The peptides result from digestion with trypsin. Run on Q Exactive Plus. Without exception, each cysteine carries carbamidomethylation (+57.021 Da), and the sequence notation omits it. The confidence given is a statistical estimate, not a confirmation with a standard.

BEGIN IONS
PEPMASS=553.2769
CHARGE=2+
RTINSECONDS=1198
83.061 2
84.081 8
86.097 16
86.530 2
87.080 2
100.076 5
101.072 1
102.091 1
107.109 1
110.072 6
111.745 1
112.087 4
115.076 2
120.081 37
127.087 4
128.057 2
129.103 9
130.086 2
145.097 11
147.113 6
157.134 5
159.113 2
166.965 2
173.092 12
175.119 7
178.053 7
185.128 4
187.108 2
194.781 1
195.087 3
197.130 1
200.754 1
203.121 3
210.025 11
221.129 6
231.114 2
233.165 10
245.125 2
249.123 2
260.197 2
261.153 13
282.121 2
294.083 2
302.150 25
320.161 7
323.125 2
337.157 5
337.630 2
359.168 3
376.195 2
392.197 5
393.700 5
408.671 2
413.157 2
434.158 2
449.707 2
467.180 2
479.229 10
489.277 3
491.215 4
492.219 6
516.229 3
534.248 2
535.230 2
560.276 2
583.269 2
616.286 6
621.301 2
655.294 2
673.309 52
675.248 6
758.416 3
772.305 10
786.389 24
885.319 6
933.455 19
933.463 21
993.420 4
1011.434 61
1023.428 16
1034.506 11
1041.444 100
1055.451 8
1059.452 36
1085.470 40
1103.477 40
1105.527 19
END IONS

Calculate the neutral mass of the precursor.
1104.539 Da [(m/z − 1.00728) × 2].

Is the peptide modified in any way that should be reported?
No, there is none to report.

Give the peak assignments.
84.081  immonium K-NH3
86.097  immonium L/I
110.072  immonium H
120.081  immonium F
129.103  y1-H2O
130.086  y1-NH3
145.097  a2
147.113  y1
173.092  b2
187.108  y2-NH3
231.114  y5-H2O^2
261.153  y3
282.121  GHS internal
302.150  b3-H2O
320.161  b3
337.157  y7^2
392.197  y4
393.700  y8^2
413.157  GHSM internal
479.229  y5
616.286  y6
655.294  y7-H2O
673.309  y7
786.389  y8
933.463  y9
1034.506  y10

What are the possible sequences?
ATFIGHSMGGK (99%)

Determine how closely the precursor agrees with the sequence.
Calc. m/z 553.2766, error +0.6 ppm.

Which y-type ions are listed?
y1, y3, y4, y5, y6, y7, y8, y9 and y10.

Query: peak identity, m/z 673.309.
m/z 673.309 is labelled y7, which refers to the last 7 residues (GHSMGGK), charge 1+.

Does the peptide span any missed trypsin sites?
None.